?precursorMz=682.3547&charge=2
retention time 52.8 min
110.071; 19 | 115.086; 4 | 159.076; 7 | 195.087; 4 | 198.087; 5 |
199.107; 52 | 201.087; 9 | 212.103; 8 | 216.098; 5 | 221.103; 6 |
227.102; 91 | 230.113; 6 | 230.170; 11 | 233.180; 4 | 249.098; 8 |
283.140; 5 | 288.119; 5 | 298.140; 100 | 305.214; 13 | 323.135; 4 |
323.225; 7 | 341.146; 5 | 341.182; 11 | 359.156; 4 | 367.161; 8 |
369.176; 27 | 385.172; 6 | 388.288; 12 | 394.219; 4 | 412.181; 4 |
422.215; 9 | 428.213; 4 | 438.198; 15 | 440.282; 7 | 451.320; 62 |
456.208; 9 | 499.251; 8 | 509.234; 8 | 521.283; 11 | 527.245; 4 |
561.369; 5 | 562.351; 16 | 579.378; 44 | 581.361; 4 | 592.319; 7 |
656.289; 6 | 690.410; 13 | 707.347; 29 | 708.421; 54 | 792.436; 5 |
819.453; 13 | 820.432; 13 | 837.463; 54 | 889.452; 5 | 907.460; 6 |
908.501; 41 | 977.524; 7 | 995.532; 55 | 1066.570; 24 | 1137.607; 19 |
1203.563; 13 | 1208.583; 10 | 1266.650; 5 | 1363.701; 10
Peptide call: unassigned
Precursor neutral mass: 1362.695 Da

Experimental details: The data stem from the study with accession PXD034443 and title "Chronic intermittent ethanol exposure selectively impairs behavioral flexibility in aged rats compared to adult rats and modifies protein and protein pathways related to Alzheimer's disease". Sample organism: Rattus norvegicus. Conditions of this sample: material: hippocampus; time: young adult (8 weeks old at start); tmt mix: ethanol gavage and water gavage rats; fraction: 21. The proteins underwent trypsin digestion. The spectra were recorded on Q Exactive HF.